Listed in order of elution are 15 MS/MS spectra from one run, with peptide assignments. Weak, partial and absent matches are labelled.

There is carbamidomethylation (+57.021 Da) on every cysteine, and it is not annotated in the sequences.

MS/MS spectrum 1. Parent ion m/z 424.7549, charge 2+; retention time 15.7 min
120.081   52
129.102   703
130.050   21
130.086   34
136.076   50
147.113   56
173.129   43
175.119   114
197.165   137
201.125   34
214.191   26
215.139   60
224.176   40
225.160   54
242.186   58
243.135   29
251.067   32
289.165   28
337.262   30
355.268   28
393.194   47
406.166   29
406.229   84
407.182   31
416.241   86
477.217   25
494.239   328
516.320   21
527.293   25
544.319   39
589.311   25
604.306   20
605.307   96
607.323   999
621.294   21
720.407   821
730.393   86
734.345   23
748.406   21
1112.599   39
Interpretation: KLITSMR 99%
Error: +0.3 ppm | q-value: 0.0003 | Source protein: Talin-1 (TLN1, Q9Y490)
Peak identities: 607.323 y5; 720.407 y6; 494.239 y4; 175.119 y1; 416.241 precursor-17^2+; 215.139 internal IT; 242.186 b2; 225.160 b2-17; 393.194 y3; 224.176 b2-18; 337.262 b3-18; 355.268 b3; 214.191 a2; 589.311 y5-18; 477.217 y4-17

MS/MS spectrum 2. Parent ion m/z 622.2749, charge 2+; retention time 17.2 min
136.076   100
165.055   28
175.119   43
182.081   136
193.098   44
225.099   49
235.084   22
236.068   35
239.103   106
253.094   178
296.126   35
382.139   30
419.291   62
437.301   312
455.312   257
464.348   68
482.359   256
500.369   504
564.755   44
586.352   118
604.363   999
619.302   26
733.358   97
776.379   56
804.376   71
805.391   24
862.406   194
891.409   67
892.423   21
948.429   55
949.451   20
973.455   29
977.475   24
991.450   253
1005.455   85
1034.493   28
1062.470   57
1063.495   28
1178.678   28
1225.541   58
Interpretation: M(+15.99)FSWLGTDDR 90%
Error: +1.1 ppm | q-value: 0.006 | Source protein: EH domain-containing protein 3 (EHD3, Q9NZN3)
Peak identities: 862.406 y7; 175.119 y1; 382.139 b3; 949.451 y8

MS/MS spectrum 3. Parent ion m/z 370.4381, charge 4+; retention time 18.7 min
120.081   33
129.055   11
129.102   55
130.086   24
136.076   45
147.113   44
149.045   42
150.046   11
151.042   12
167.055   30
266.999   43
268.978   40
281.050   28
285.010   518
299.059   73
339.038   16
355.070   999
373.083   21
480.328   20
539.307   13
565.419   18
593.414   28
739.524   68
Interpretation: MTNYDVEHTIKK 60% / none of these 40%
Peak identities: 129.102 y1-18; 136.076 immonium Y; 147.113 y1; 130.086 y1-17

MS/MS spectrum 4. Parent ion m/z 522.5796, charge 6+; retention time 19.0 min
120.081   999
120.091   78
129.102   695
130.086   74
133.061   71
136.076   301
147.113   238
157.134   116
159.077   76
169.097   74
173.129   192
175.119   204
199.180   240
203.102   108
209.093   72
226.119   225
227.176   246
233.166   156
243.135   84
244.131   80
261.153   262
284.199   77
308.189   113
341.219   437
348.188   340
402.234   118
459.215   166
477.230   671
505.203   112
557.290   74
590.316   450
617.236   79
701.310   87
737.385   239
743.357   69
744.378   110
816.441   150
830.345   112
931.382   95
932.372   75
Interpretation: no reliable match

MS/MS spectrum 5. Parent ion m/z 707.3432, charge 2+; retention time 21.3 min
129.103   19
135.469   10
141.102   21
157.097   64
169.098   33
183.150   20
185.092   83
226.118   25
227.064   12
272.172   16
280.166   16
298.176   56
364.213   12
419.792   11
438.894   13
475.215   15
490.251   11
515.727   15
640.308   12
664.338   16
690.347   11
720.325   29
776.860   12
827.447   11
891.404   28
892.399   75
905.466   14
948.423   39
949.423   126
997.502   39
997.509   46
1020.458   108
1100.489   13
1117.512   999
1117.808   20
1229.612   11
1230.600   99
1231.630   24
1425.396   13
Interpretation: SPLPAGPSSCTSPR 90%
Error: +0.0 ppm | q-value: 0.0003 | Source protein: Isoform 2 of Synaptopodin (SYNPO, Q8N3V7-2)
Peak identities: 185.092 b2; 157.097 a2; 298.176 b3; 948.423 y9; 891.404 y8; 280.166 b3-18; 272.172 y2; 1229.612 y12

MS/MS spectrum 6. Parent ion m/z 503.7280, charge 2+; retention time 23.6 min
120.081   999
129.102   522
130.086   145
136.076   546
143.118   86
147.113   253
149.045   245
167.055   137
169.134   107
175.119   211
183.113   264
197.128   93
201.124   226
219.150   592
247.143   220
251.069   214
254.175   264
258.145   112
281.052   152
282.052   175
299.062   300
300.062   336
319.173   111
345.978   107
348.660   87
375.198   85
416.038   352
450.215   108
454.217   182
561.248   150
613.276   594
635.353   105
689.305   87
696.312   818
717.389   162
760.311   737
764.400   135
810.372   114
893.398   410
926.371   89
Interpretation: FVM(+15.99)YMGSR 99%
Error: +0.2 ppm | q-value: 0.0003 | Source protein: Laminin subunit alpha-5 (LAMA5, O15230)
Peak identities: 120.081 immonium F; 696.312 y6-64; 760.311 y6; 613.276 y5; 219.150 a2; 136.076 immonium Y; 247.143 b2; 175.119 y1; 319.173 y3; 450.215 y4

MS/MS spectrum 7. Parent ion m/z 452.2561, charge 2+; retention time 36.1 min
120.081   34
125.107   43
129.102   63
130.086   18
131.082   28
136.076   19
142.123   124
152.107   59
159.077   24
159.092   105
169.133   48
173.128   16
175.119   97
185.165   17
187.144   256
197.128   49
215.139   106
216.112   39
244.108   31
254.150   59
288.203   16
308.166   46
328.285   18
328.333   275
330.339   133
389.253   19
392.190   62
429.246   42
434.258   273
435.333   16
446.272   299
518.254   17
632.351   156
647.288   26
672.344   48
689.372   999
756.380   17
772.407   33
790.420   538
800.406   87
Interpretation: LTGWGTLR 99%
Error: +0.3 ppm | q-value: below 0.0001 | Source protein: Tubulointerstitial nephritis antigen (TINAG, Q9UJW2)
Peak identities: 689.372 y6; 790.420 y7; 446.272 y4; 187.144 a2; 632.351 y5; 215.139 b2; 159.092 immonium W; 175.119 y1; 254.150 b3-18; 197.128 b2-18; 672.344 y6-17; 308.166 y5-17^2+; 429.246 y4-17; 216.112 internal GW-28; 772.407 y7-18; 244.108 internal GW; 131.082 internal TG-28; 159.077 internal TG; 389.253 y3; 288.203 y2

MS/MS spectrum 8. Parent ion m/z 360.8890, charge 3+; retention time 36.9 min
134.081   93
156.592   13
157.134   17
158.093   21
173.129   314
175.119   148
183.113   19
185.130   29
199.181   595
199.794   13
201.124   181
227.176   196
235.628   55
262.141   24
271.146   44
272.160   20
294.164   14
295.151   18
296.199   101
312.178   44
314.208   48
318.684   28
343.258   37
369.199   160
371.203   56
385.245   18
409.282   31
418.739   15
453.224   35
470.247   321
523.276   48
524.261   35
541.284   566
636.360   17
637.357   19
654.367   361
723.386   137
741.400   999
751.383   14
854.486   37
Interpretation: ILISLATGHR 99%
Error: +0.0 ppm | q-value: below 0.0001 | Source protein: Annexin A6 (ANXA6, P08133)
Peak identities: 741.400 y7; 199.181 a2; 541.284 y5; 654.367 y6; 470.247 y4; 173.129 internal IS-28; 227.176 b2; 201.124 internal IS; 369.199 y3; 175.119 y1; 723.386 y7-18; 296.199 internal LIS-18; 371.203 y7^2+; 235.628 y4^2+; 314.208 internal LIS; 523.276 y5-18; 271.146 y5^2+; 312.178 y2; 854.486 y8; 524.261 y5-17; 453.224 y4-17; 409.282 b4-18; 185.130 internal LA; 318.684 y6-18^2+; 262.141 y5-18^2+; 158.093 y1-17; 272.160 internal SLA; 183.113 internal IS-18; 295.151 y2-17; 385.245 internal ISLA; 157.134 internal LA-28; 636.360 y6-18; 418.739 y8-18^2+; 156.592 y2^2+

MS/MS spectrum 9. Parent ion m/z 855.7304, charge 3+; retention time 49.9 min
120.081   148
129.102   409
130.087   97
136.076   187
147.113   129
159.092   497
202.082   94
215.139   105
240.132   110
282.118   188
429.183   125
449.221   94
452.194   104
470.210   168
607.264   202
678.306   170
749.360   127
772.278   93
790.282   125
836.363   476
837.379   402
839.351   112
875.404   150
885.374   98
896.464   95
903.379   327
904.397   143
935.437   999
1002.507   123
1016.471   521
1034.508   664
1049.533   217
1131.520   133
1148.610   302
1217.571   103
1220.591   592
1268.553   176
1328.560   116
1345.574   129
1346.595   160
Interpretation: not identified

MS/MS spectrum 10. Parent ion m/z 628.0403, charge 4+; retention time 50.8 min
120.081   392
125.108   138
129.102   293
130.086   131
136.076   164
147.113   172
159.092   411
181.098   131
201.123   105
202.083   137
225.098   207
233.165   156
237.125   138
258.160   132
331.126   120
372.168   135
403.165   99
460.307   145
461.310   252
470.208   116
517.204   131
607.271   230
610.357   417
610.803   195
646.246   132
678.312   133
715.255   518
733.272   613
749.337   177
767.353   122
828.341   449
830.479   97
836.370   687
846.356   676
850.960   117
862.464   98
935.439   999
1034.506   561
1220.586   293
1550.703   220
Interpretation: not identified

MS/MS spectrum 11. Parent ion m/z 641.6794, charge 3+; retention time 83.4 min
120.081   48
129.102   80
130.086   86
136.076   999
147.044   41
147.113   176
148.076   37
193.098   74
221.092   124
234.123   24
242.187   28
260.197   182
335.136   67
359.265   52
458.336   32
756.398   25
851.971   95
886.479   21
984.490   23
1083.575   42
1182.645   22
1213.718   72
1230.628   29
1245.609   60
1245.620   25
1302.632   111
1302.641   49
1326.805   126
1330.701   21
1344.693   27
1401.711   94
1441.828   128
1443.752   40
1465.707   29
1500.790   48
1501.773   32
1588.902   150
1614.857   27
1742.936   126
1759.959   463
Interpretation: YGNFDILRDELEVVLK 99%
Error: +0.7 ppm | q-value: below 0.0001 | Source protein: Neprilysin (MME, P08473)
Peak identities: 136.076 immonium Y; 1759.959 y15; 260.197 y2; 147.113 y1; 1588.902 y13; 1441.828 y12; 1742.936 y15-17; 1326.805 y11; 221.092 b2; 851.971 y14^2+; 130.086 y1-17; 129.102 y1-18; 193.098 a2; 1213.718 y10; 335.136 b3; 359.265 y3; 120.081 immonium F; 458.336 y4; 1465.707 b12; 242.187 y2-18

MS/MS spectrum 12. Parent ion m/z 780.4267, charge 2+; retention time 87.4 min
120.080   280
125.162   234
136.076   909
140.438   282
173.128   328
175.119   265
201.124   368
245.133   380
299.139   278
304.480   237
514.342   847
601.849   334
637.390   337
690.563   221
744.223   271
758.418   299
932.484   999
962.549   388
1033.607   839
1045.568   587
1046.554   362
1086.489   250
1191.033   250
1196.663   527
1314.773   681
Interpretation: SLYYASFLEVLVR 85% / none of these 15%
Error: -0.4 ppm | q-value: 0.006 | Source protein: Eukaryotic translation initiation factor 3 subunit J (EIF3J, O75822)
Peak identities: 136.076 immonium Y; 1033.607 y9; 1196.663 y10; 201.124 b2; 173.128 a2; 120.080 immonium F; 175.119 y1

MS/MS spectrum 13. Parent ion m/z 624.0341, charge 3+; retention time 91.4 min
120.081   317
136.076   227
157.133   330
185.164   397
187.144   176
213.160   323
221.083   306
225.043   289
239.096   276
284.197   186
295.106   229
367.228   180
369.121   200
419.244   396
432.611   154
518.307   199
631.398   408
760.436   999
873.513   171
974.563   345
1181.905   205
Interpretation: VLTMAPGLITLEIVPFR 90%
Error: +0.4 ppm | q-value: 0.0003 | Source protein: Bifunctional 3'-phosphoadenosine 5'-phosphosulfate synthase 1 (PAPSS1, O43252)
Peak identities: 760.436 y6; 631.398 y5; 185.164 a2; 419.244 y3; 974.563 y8; 213.160 b2; 120.081 immonium F; 518.307 y4; 284.197 internal GLI; 873.513 y7

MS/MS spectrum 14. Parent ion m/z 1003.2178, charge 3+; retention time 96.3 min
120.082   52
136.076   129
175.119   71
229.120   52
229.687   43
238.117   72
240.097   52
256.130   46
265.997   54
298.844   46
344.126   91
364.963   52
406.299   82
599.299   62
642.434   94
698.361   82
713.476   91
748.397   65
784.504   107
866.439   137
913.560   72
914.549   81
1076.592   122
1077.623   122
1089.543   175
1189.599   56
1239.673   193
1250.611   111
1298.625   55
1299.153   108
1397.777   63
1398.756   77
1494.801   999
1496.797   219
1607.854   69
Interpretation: VEAEGVLLDYVVLLPSAYYEAALLQLR 90%
Error: -0.1 ppm | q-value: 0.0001 | Source protein: Laminin subunit alpha-5 (LAMA5, O15230)
Peak identities: 1494.801 y13; 1239.673 y10; 1089.543 b10; 136.076 immonium Y; 1076.592 y9; 784.504 y7; 642.434 y5; 713.476 y6; 698.361 b7; 913.560 y8; 238.117 internal PSA-18; 175.119 y1; 1607.854 y14; 229.120 b2; 256.130 internal PSA

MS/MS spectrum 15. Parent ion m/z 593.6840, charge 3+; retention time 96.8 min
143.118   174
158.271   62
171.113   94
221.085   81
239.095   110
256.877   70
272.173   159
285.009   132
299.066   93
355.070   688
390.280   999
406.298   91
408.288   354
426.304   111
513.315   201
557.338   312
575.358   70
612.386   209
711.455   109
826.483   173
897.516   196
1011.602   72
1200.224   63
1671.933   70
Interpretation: GLDTVVALLADVVLQPR 90%
Error: -0.0 ppm | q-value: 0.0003 | Source protein: Mitochondrial-processing peptidase subunit alpha (PMPCA, Q10713)
Peak identities: 612.386 y5; 513.315 y4; 897.516 y8; 143.118 a2; 826.483 y7; 272.173 y2; 711.455 y6; 171.113 b2

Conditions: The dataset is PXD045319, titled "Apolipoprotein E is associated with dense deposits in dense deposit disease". Sample: Homo sapiens. FFPE kidney sections; glomeruli laser-microdissected, heat-extracted in Tris/zwittergent, reduced (TCEP), alkylated, trypsin/LysC digested; nanoLC C18 80-min gradient, DDA on Orbitrap Exploris 480 or Q Exactive HF. Sample details: material: laser-microdissected glomeruli (FFPE kidney biopsy). The protease used was trypsin.